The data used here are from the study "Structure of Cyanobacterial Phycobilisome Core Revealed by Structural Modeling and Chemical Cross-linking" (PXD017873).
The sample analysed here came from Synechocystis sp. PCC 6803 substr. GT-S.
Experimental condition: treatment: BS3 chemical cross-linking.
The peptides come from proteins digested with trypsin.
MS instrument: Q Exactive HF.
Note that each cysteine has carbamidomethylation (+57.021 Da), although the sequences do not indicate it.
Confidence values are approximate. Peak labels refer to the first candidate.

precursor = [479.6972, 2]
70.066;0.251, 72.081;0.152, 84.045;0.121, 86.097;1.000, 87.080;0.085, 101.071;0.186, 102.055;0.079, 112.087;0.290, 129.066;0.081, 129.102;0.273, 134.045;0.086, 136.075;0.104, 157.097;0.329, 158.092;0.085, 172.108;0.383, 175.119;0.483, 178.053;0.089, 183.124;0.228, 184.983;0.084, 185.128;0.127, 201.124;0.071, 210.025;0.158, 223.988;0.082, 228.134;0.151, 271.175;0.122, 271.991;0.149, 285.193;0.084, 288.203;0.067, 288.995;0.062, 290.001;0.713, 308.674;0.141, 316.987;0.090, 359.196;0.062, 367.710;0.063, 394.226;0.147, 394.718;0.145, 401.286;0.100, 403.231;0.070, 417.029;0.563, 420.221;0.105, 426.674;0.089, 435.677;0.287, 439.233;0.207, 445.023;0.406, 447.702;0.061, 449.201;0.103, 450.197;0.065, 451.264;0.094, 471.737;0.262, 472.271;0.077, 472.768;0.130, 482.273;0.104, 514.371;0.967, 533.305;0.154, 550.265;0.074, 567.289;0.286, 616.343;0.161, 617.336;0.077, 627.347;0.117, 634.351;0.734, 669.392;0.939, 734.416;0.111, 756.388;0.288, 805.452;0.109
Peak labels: y1 +R 175.119; y2 +L 288.203; y3 +I 401.286; y4 +I 514.371; b3 +D[Cation:Fe]M[Oxidation]E 445.023; y1-NH3 158.092; y2-NH3 271.175; a3 417.029; imm E-H2O 84.045; imm L/I 86.097; imm E 102.055; imm R-NH3 112.087
Proposed sequence: DM[Oxidation]EIILR with an iron(III) ion in place of three protons (+52.911 Da); the site is not settled
Match confidence: high, 90%
Alternative assignments: none close
Organism: Synechocystis sp.